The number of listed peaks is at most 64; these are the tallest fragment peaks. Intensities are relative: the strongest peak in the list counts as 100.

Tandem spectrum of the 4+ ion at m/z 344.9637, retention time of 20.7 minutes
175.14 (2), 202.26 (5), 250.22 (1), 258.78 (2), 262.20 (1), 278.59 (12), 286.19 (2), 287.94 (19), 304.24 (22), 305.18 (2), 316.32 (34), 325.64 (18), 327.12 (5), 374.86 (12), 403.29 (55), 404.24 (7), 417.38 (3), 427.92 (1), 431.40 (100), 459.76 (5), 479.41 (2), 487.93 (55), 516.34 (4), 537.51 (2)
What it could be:
- [TMT6plex]-HRPQLLVER, 0.99
Modified residues: a TMT 6/10/11-plex tag on the N-terminus; Chemical formula: C58[13C]4H106N19[15N]O15; Calculated monoisotopic mass: 1375.8251 Da; Error: +0.4 ppm; Intensity explained: 81%; Source protein: Glutamine--tRNA ligase (QARS1, P47897); Residues: 133-141; Precursor neutral mass: 1375.826 Da
Identified fragments: y3++ 202.26, y4++ 258.78, b5+++ 287.94, y2+ 304.24, b6+++ 325.64, b4++ 374.86, y3+ 403.29, y3+ M+1 404.24, b5++ 431.40, b6++ 487.93, y4+ 516.34

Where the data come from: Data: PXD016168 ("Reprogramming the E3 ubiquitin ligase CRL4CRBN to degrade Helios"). Biological source: Homo sapiens. Recorded for this sample: run type: fraction series; strain: Jurkat; material: cells; health: T-cell acute lymphoblastic leukemia cell line; time: 4 hours; tmt channels: vehicle (DMSO) x3, ALV1 1 µM, ALV2 1 µM; fraction: 11. Protease used: trypsin. The instrument in this experiment was Orbitrap Fusion Lumos; ions were fragmented by CID. Fragment tolerance: 0.5 m/z.